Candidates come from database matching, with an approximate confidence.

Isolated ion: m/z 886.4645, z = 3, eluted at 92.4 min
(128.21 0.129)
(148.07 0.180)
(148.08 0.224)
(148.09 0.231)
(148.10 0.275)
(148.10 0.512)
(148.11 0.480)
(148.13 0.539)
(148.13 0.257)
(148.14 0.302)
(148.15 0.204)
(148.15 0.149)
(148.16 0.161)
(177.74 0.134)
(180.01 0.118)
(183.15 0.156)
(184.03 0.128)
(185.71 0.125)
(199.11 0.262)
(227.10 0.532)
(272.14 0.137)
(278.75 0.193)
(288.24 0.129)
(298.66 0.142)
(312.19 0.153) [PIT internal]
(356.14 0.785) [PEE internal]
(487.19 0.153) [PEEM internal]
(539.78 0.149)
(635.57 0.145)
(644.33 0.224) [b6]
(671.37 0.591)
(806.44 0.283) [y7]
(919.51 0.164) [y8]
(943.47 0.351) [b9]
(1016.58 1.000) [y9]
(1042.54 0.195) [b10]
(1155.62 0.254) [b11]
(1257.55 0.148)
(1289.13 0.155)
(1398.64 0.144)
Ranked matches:
- TDSINILADVLPEEMPITVLQSMK - probable
Modifications: none
Monoisotopic mass: 2656.3703 Da
Precursor mass error: +0.5 ppm
Intensity explained: 34%
Bond coverage: 7 of 23
Protein: Striatin-interacting protein 2 (STRIP2, Q9ULQ0)
Protein positions: 535-558
Organism: Homo sapiens

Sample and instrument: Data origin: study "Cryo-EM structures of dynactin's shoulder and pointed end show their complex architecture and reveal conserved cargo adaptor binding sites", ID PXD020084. Sample from Homo sapiens. Protease used: trypsin. Mass spectrometer: Orbitrap Fusion Lumos.